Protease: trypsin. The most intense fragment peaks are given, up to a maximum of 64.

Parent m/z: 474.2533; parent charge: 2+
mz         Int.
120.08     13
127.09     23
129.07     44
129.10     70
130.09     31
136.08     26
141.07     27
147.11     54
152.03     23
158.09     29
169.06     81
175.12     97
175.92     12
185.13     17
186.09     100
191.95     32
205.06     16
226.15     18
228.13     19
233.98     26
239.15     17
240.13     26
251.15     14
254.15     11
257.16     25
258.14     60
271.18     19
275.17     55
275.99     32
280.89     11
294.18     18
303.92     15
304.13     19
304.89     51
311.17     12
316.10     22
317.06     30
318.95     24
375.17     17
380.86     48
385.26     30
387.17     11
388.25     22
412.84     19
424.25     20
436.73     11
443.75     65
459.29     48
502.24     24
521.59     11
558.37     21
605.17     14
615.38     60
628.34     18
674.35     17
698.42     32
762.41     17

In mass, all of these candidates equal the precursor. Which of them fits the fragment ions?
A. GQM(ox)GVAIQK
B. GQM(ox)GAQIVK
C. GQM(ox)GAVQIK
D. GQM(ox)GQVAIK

A, i.e. GQM(ox)GVAIQK.

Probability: 99%
What each peak is:
186.09,b2
169.06,b2-NH3
129.10,y1-H2O
615.38,y6
258.14,y2-NH3
275.17,y2
147.11,y1
459.29,y4
698.42,y7-CH4SO
130.09,y1-NH3
158.09,a2
257.16,y2-H2O
316.10,b3-NH3
388.25,y3
558.37,y5
228.13,GVA internal
304.13,M(ox)GV internal
271.18,y5-NH3^2
762.41,y7
375.17,M(ox)GVA internal